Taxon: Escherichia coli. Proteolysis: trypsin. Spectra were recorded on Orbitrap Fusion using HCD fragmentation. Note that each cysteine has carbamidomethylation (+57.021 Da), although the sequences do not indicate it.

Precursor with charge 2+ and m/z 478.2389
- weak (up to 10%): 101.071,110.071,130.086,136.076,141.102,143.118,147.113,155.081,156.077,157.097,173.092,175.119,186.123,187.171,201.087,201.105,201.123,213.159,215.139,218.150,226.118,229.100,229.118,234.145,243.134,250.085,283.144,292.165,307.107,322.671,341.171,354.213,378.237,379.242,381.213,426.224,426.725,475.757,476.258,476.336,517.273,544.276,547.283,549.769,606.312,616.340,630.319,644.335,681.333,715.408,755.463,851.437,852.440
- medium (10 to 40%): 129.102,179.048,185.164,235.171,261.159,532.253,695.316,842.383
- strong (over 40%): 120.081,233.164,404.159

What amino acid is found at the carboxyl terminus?
C, cysteine.

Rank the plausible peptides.
LFYKPGAC [0.99]

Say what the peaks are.
120.081 F immonium, 136.076 Y immonium, 155.081 PG internal, 179.048 y1, 226.118 PGA internal, 233.164 a2, 250.085 y2, 261.159 b2, 292.165 YK internal, 307.107 y3, 354.213 KPGA internal, 404.159 y4, 532.253 y5, 695.316 y6, 842.383 y7

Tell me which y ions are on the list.
y1, y2, y3, y4, y5, y6 and y7.

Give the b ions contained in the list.
b2.

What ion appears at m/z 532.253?
The identity of the m/z 532.253 peak is y5: the last 5 residues (KPGAC), charge 1+.

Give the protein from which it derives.
Glutathione S-transferase GstA (gstA, P0A9D3), residues 3 to 10.